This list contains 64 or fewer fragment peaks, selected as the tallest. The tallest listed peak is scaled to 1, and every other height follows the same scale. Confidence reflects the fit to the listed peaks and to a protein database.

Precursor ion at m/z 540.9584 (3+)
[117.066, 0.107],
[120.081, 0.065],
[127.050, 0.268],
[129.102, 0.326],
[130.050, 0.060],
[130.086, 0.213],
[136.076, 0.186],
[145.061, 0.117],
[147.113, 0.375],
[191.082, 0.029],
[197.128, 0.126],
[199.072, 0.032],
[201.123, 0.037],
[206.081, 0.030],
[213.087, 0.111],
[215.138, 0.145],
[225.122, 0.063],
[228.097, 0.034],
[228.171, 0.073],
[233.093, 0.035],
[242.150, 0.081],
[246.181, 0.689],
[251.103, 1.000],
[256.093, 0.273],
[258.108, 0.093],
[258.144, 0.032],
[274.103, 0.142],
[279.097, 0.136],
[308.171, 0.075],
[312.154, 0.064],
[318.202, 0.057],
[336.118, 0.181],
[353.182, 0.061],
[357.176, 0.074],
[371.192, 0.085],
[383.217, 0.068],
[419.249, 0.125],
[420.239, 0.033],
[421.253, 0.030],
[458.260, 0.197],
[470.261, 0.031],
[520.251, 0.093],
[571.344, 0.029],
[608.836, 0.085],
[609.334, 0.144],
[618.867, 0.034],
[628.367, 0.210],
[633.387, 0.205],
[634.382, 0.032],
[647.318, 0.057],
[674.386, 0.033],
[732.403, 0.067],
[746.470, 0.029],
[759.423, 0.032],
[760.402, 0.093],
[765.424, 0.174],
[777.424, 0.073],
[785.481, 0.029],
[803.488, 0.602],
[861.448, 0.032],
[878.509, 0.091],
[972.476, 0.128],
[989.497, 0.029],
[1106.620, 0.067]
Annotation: 117.066 a2, 127.050 b2-18, 129.102 y1-18, 130.086 y1-17, 145.061 b2, 147.113 y1, 228.171 y2-18, 246.181 y2, 256.093 b3-18, 274.103 b3, 308.171 int LHG, 312.154 int PDV, 353.182 int EIQ-18, 357.176 int QEV, 371.192 int EIQ, 383.217 y7^2, 421.253 int LHGL, 458.260 y4, 470.261 int IQEV, 571.344 y5, 608.836 y11-18^2, 609.334 y11-17^2, 628.367 y6, 674.386 y12^2, 765.424 y7, 878.509 y8, 1106.620 y10
Leading candidate: GSEIQEVLHGLPDVK
ID confidence: confident
Mods: none
Formula: C71H117N19O24
Calculated monoisotopic mass: 1619.8519 Da
Mass error: +0.9 ppm
Intensity explained: 49%
Bonds covered: 10 of 14
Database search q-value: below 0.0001
Protein match: 26S proteasome non-ATPase regulatory subunit 6 (Rpn7, Q9V3G7)
Protein positions: 243-257
Protein's organism: Drosophila melanogaster
Observed mass: 1619.853 Da

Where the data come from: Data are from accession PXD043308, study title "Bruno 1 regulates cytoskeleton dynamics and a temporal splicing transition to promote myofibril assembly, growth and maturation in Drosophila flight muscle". Species of origin: Drosophila melanogaster. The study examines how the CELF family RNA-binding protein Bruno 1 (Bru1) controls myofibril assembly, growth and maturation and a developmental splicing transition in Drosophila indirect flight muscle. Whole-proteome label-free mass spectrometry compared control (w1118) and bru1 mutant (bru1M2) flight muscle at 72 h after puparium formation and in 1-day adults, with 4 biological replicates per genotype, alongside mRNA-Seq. The enzyme used for digestion was trypsin. How were the spectra acquired? On Q Exactive HF, using HCD.